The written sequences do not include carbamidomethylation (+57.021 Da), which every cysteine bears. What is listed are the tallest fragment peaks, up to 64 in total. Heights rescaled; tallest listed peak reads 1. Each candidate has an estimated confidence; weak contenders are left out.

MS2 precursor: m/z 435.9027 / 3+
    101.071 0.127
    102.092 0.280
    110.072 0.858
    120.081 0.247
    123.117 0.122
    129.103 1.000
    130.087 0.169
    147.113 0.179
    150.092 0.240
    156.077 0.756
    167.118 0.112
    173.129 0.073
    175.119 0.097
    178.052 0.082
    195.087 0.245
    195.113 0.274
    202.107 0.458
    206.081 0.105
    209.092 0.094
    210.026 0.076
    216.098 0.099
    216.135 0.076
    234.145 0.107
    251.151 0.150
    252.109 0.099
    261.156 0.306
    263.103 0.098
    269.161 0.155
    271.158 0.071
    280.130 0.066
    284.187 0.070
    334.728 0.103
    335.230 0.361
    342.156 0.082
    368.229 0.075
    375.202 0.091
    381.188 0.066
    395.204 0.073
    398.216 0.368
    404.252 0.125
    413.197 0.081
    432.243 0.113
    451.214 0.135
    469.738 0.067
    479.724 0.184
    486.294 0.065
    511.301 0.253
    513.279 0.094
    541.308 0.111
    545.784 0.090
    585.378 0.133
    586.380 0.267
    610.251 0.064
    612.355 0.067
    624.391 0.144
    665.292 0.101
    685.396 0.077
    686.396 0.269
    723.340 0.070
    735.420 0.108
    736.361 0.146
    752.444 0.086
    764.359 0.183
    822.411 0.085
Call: SKGHFHMIVIH
Est. probability: 0.98
Close rivals: none in contention
Modified residues: none; Molecular formula: C60H92N18O13S; Share of listed intensity explained: 24%; Cleavages seen: 6 of 10; Precursor neutral mass: 1304.686 Da; Order not fixed by the main ion series: S1-K2, G3-H6
Peak identities:
    101.071 0.127 ?
    102.092 0.280 ?
    110.072 0.858 immonium H
    120.081 0.247 immonium F
    123.117 0.122 ?
    129.103 1.000 ?
    130.087 0.169 ?
    147.113 0.179 ?
    150.092 0.240 ?
    156.077 0.756 y1
    167.118 0.112 ?
    173.129 0.073 ?
    175.119 0.097 ?
    178.052 0.082 ?
    195.087 0.245 ?
    195.113 0.274 ?
    202.107 0.458 ?
    206.081 0.105 ?
    209.092 0.094 ?
    210.026 0.076 ?
    216.098 0.099 ?
    216.135 0.076 b2
    234.145 0.107 ?
    251.151 0.150 y2-H2O
    252.109 0.099 ?
    261.156 0.306 ?
    263.103 0.098 ?
    269.161 0.155 y2
    271.158 0.071 ?
    280.130 0.066 ?
    284.187 0.070 ?
    334.728 0.103 ?
    335.230 0.361 ?
    342.156 0.082 internal GHF
    368.229 0.075 y3
    375.202 0.091 ?
    381.188 0.066 ?
    395.204 0.073 ?
    398.216 0.368 ?
    404.252 0.125 ?
    413.197 0.081 b7++
    432.243 0.113 ?
    451.214 0.135 ?
    469.738 0.067 b8++
    479.724 0.184 ?
    486.294 0.065 ?
    511.301 0.253 ?
    513.279 0.094 ?
    541.308 0.111 ?
    545.784 0.090 y9++
    585.378 0.133 ?
    586.380 0.267 ?
    610.251 0.064 ?
    612.355 0.067 y5
    624.391 0.144 ?
    665.292 0.101 ?
    685.396 0.077 ?
    686.396 0.269 ?
    723.340 0.070 ?
    735.420 0.108 ?
    736.361 0.146 ?
    752.444 0.086 ?
    764.359 0.183 ?
    822.411 0.085 ?

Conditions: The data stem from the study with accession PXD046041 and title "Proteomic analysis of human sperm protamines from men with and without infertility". The sample was sourced from Homo sapiens. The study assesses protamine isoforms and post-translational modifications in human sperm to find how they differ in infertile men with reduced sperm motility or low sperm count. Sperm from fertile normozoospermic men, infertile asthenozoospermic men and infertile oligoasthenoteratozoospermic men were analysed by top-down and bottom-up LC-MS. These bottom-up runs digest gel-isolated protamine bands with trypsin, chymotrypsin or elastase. The sample: material: sperm; extract: acid-extracted protamines, gel bands of protamine 1 and 2. The proteins underwent trypsin digestion. Run on Orbitrap Fusion Lumos.